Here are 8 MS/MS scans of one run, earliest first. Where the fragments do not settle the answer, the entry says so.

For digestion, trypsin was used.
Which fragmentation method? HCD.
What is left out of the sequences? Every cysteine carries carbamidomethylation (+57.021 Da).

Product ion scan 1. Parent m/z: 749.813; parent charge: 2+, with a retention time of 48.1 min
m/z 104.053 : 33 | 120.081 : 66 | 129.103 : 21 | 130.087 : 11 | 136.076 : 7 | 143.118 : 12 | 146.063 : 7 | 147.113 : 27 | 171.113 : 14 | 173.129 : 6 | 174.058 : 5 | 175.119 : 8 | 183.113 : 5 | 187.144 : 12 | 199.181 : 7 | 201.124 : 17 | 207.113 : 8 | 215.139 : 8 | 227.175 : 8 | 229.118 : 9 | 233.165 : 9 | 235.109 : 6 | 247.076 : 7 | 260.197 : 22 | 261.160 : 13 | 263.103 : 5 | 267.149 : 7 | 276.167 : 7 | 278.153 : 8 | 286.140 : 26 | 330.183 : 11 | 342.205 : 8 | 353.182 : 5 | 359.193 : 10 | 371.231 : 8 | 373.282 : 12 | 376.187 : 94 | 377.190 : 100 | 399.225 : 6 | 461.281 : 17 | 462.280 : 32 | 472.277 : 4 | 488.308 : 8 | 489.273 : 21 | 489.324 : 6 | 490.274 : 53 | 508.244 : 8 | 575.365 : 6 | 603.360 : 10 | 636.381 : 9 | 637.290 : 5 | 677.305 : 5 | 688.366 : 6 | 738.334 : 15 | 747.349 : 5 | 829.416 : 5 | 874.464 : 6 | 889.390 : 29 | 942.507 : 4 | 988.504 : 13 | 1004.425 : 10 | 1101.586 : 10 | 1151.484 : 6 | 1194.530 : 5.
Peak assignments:
mz,ion
104.053,imm(M)
129.103,y1-18
130.087,y1-17
146.063,a1
147.113,y1
174.058,b1
278.153,y2
508.244,y4
637.290,y5
738.334,y6
1194.530,y10
Ranked matches:
  [+42.0106]-MMDNNITETEMK, 0.90

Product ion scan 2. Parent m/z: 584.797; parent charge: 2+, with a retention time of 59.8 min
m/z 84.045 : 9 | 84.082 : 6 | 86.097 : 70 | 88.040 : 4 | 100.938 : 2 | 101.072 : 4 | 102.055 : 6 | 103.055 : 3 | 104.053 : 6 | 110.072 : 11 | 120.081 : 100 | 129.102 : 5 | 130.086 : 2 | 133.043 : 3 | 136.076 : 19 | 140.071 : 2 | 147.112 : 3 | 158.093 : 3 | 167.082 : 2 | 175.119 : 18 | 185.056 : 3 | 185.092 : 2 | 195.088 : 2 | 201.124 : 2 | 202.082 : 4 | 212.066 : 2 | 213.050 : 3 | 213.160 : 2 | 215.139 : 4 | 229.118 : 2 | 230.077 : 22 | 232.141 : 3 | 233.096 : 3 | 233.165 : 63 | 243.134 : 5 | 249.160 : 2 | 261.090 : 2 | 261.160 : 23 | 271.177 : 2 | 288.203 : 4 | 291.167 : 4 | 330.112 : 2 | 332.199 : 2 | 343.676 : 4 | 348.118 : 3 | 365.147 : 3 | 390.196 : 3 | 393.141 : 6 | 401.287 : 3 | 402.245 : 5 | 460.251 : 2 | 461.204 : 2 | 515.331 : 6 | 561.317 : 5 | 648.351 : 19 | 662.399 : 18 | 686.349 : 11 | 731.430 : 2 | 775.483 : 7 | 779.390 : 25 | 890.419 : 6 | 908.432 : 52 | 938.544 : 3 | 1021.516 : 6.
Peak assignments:
mz,ion
84.045,imm(E-18)
86.097,imm(L/I)
102.055,imm(E)
104.053,imm(M)
120.081,imm(F)
133.043,imm(C(cam))
158.093,y1-17
175.119,y1
215.139,int(LE-28)
233.096,int(EM-28)
233.165,a2
243.134,int(LE)
261.090,int(EM)
261.160,b2
271.177,y2-17
288.203,y2
401.287,y3
461.204,int(LEMS)
561.317,y4
648.351,y5
779.390,y6
890.419,y7-18
908.432,y7
1021.516,y8
Ranked matches:
  FLEMSCLLR, 0.99

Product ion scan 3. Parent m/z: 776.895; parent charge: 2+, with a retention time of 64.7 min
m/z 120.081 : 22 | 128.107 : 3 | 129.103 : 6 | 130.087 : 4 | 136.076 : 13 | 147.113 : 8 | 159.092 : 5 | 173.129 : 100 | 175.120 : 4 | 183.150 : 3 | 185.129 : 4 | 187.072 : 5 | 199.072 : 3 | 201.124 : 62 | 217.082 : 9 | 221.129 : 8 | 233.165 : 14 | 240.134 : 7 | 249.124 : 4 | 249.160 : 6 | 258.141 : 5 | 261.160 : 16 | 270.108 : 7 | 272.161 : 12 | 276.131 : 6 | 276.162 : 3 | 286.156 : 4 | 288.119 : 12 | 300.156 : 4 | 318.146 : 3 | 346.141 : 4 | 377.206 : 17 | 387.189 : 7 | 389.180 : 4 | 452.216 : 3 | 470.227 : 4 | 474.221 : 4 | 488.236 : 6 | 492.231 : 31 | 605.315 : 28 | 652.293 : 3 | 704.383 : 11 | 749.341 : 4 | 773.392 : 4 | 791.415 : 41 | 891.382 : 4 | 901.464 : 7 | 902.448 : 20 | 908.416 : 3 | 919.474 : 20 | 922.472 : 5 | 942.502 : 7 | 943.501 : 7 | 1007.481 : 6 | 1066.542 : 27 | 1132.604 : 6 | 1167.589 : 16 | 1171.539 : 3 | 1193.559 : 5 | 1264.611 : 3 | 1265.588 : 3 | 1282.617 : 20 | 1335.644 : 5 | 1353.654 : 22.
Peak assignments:
mz,ion
120.081,imm(F)
129.103,y1-18
130.087,y1-17
147.113,y1
159.092,imm(W)
233.165,a2
261.160,b2
652.293,y5
891.382,y7-17
908.416,y7
1007.481,y8
1193.559,y9
Ranked matches:
  FLVWVQQFDENK, 0.85
  other, 0.15

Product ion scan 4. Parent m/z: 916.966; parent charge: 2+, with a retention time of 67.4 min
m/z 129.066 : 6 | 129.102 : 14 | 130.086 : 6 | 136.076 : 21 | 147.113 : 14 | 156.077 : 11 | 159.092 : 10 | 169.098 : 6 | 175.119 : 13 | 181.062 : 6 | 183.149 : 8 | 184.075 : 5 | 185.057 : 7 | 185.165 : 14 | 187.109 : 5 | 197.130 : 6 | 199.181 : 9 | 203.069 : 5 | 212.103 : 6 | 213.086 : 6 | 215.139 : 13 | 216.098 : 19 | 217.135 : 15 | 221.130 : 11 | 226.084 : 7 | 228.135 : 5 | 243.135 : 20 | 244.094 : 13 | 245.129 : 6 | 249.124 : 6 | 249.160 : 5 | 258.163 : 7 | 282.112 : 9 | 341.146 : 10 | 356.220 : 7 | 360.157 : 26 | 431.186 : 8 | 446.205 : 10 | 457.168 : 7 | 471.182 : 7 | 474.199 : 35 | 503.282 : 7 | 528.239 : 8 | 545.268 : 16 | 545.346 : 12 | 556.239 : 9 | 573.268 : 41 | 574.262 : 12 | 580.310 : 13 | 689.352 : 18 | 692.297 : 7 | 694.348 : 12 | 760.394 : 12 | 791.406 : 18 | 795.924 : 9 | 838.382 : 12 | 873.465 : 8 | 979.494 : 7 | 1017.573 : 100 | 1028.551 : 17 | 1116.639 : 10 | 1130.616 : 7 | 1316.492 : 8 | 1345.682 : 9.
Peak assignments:
mz,ion
129.102,y1-18
130.086,y1-17
147.113,y1
216.098,a2
226.084,b2-18
244.094,b2
341.146,b3
360.157,int(PFD)
471.182,b4-17
474.199,int(PFDN)
573.268,int(PFDNV)
580.310,y5
694.348,y6
1017.573,y9
1116.639,y10
Ranked matches:
  NEPFDNVPLLNGQFTK, 0.90

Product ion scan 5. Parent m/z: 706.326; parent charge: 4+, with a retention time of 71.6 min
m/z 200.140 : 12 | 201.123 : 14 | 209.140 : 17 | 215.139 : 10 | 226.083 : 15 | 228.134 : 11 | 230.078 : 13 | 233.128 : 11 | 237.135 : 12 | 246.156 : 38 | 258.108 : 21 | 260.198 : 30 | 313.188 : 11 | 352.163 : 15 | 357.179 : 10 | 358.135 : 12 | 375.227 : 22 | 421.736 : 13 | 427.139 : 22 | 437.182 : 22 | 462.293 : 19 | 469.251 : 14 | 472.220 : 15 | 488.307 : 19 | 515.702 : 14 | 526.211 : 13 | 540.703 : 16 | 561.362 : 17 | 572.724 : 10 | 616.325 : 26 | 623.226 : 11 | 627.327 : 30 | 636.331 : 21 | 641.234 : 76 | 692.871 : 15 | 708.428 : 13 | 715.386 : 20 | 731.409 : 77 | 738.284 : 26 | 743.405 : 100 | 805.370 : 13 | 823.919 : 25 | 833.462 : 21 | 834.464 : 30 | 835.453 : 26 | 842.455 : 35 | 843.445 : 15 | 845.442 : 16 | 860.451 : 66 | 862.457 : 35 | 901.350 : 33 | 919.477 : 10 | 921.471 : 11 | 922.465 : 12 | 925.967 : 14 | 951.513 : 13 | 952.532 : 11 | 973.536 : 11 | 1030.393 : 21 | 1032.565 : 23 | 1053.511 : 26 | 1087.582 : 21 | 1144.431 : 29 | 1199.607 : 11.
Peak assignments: none made
Ranked matches: not identified

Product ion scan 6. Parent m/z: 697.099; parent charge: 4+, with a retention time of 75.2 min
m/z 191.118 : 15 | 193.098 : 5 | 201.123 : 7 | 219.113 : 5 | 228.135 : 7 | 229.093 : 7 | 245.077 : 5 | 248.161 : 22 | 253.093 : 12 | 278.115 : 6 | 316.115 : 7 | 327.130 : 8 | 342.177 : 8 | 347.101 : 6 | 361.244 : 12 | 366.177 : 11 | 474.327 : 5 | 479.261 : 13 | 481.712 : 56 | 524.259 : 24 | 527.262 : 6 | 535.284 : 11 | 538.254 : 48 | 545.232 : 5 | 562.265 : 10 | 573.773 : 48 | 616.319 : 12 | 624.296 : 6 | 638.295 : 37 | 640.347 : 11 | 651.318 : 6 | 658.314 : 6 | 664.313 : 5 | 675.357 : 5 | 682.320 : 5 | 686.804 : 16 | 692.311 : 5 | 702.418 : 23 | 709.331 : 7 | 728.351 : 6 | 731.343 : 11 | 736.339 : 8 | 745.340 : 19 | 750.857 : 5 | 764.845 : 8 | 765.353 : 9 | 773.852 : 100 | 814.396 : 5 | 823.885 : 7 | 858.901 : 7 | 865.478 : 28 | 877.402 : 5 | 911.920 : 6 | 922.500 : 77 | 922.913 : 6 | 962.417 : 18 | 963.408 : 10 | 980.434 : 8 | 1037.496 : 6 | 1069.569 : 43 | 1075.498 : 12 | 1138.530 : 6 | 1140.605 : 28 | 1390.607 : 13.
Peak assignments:
mz,ion
191.118,int(AF-28)
219.113,int(AF)
228.135,int(NL)
229.093,int(NN)
245.077,int(ED)
248.161,y2
253.093,b2
278.115,int(YN)
316.115,int(AED)
342.177,int(NNL)
347.101,int(ACD)
361.244,y3
366.177,b3
474.327,y4
479.261,b4
481.712,b8^2+
535.284,y9^2+
538.254,b9^2+
573.773,b10^2+
616.319,b5
638.295,b11^2+
686.804,b12-18^2+
702.418,y6
736.339,b13-18^2+
745.340,b13^2+
764.845,b14-18^2+
765.353,b14-18^2+ M+1
773.852,b14^2+
858.901,b16^2+
865.478,y7
922.500,y8
962.417,b8
1069.569,y9
1075.498,b9
1140.605,y10
1390.607,b12
Ranked matches:
  HDILHACDIAEDVGVAFGYNNLITK, 0.99

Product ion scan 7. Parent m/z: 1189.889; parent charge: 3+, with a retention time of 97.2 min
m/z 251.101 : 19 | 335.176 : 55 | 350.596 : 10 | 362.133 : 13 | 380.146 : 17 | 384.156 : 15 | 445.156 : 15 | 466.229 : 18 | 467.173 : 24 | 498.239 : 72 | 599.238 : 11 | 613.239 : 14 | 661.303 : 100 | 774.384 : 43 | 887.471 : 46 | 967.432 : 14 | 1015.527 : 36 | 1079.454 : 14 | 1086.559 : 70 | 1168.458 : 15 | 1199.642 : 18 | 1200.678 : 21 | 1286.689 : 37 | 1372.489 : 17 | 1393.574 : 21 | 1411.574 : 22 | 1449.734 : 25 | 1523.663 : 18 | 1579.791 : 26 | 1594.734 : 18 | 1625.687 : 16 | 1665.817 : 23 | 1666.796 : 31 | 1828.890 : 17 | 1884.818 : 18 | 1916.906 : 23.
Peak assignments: none made
Ranked matches: not identified
A peptide near this m/z would explain some peaks: EALSTYDSVDDDVLQSYSEYSLAQLIYYGMK [z=3] - y3 335.176, y4 498.239, y5 661.303, y6 774.384, y7 887.471, y8 1015.527, y9 1086.559, y10 1199.642, y11 1286.689, y14 1665.817, y15 1828.890

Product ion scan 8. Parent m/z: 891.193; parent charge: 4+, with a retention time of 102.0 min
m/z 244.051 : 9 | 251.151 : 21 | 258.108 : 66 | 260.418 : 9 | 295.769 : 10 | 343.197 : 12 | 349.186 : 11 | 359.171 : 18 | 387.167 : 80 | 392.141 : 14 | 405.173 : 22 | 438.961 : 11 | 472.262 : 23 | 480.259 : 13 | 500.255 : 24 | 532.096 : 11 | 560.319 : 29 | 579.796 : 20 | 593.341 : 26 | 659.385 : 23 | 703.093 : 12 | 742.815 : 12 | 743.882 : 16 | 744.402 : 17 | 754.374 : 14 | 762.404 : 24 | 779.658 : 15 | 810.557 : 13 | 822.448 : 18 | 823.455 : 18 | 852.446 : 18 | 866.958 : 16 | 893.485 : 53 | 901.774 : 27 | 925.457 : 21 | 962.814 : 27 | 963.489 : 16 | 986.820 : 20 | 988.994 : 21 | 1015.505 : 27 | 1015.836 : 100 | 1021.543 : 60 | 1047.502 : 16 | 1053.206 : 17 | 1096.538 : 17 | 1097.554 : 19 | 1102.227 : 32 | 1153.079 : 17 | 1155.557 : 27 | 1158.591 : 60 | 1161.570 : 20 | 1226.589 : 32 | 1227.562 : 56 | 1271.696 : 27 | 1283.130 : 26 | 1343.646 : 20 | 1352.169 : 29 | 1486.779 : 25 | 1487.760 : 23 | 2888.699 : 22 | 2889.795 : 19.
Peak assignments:
mz,ion
251.151,int(HL)
258.108,b2
343.197,int(SAIA)
387.167,b3-18
405.173,b3
500.255,b4-18
560.319,y5
579.796,y10^2+
659.385,y6
743.882,y13^2+
822.448,y7
823.455,y7 M+1
866.958,y15^2+
893.485,y8
962.814,y25^3+
988.994,y17^2+
1015.505,y27^3+
1021.543,y9
1053.206,y28^3+
1102.227,y29^3+
1158.591,y10
1226.589,y21^2+
1271.696,y11
1283.130,y22^2+
1486.779,y13
Ranked matches:
  EQFISAIAHLMQTDDEFVSQIHQAYVSALNR, 0.99